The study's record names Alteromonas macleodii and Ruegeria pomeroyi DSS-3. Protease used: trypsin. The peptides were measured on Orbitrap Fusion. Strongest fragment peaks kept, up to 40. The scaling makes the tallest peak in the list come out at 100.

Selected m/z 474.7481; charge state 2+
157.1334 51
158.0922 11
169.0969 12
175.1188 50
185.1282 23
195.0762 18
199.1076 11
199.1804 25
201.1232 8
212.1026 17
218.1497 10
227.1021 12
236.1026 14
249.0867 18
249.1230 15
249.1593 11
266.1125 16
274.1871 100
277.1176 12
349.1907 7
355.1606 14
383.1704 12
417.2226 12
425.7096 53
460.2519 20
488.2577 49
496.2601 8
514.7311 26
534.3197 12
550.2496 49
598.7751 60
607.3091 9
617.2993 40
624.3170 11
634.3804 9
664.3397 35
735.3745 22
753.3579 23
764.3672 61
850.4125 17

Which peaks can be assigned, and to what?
{"y1": 175.1188, "y4": 417.2226, "y5": 488.2577, "y6": 617.2993, "y7": 764.3672, "b2": 185.1282, "y1-NH3": 158.0922, "a2": 157.1334}

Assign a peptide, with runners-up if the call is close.
ALFEANGAR
Confidence: 0.99

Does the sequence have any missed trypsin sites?
No site was missed.

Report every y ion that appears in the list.
y1, y4, y5, y6 and y7.

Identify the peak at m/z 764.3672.
The signal at m/z 764.3672 is annotated y7: the last 7 residues (FEANGAR), charge 1+.